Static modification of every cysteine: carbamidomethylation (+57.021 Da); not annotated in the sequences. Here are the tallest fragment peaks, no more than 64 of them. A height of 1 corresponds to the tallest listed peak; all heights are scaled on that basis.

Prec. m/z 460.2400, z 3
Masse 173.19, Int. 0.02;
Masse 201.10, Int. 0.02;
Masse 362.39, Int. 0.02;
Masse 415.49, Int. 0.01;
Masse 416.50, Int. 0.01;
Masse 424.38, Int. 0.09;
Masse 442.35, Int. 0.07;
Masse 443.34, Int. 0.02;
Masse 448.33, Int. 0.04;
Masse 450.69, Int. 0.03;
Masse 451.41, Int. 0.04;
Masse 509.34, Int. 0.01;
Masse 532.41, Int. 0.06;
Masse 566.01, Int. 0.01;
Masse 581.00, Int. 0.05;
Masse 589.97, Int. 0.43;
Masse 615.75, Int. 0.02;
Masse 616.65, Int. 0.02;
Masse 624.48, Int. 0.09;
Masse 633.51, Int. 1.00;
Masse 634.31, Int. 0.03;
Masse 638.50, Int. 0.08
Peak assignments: 424.38 = y7++, 589.97 = y10++ +DSE, 633.51 = y11++ +S, 201.10 = b2 +IS, 581.00 = y10-H2O++, 624.48 = y11-H2O++
Peptide candidates:
* ISDSEIKEDSKK: near certain
Modifications: none
Formula: C57H99N15O24
Share of listed intensity explained: 78%
From protein: Foldase protein PrsA (prsA, A6QI23)
Organism: Staphylococcus aureus

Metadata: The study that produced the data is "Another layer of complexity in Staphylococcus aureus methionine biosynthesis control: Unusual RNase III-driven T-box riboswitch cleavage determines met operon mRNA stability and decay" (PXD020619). Sample organism: Staphylococcus aureus subsp. aureus str. Newman. Conditions of this sample: strain: Newman; material: cells; medium: chemically defined medium without methionine; treatment: methionine addition after methionine deprivation; dose: 10 mM methionine. The proteins had been digested by trypsin. Fragment tolerance: 0.5 m/z.